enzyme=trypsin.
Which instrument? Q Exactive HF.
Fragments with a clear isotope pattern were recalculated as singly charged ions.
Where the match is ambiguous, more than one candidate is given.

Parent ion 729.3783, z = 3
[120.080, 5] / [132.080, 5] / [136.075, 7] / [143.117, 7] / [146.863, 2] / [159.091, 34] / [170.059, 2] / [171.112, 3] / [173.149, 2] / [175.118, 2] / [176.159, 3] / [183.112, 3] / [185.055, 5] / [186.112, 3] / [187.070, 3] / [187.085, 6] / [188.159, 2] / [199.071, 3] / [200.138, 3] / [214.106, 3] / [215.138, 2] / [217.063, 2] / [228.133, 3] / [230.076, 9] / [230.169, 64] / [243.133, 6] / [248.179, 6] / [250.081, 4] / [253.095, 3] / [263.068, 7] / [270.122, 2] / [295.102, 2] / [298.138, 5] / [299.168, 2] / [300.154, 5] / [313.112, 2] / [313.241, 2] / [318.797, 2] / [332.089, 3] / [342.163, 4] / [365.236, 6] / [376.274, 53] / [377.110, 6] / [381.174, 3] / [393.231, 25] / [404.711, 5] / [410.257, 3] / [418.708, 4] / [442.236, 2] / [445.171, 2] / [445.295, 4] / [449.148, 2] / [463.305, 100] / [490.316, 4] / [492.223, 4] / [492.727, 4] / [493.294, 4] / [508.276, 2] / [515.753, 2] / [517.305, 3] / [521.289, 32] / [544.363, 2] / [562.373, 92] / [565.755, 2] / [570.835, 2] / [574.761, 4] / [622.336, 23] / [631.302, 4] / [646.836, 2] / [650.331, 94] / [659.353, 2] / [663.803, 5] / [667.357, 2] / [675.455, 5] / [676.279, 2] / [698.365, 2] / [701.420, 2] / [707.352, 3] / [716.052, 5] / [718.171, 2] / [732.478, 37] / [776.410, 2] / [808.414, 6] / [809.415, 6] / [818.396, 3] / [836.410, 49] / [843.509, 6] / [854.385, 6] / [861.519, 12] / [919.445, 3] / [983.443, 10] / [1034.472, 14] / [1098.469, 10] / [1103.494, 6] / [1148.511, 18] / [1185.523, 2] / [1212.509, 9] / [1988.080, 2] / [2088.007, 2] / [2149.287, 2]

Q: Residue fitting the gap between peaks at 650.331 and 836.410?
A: Here the gap is 186.079, a match for tryptophan (W) with its residue mass of 186.079.

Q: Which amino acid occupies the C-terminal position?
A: Lysine (K)

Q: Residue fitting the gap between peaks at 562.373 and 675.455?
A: Spacing 113.082 -> leucine or isoleucine (L/I), residue mass 113.084.

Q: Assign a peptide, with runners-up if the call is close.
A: (tmt)-YQEWM(ox)DNLEGIVSK(tmt)
Probability correct: 0.99

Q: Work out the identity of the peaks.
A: [(136.075, "imm(Y)"), (143.117, "int GI-CO"), (159.091, "imm(W)"), (171.112, "int GI"), (187.070, "int EG"), (200.138, "int NL-CO"), (215.138, "int LE-CO"), (228.133, "int NL"), (230.076, "int DN"), (230.169, "whole tag"), (243.133, "int LE"), (263.068, "int M(ox)D"), (300.154, "int LEG"), (365.236, "a1"), (376.274, "y1"), (377.110, "int M(ox)DN"), (393.231, "b1"), (445.295, "y2-H2O"), (449.148, "int WM(ox)D"), (463.305, "y2"), (493.294, "a2"), (521.289, "b2"), (544.363, "y3-H2O"), (562.373, "y3"), (622.336, "a3"), (650.331, "b3"), (675.455, "y4"), (732.478, "y5"), (808.414, "a4"), (809.415, "a4 M+1"), (818.396, "b4-H2O"), (836.410, "b4"), (843.509, "y6-H2O"), (861.519, "y6"), (919.445, "b5-CH4SO"), (983.443, "b5"), (1034.472, "b6-CH4SO"), (1098.469, "b6"), (1148.511, "b7-CH4SO"), (1212.509, "b7")]

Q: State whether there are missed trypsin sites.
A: No missed cleavages.

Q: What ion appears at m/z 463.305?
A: At m/z 463.305 the ion is y2, which denotes the last 2 residues (SK), charge 1+.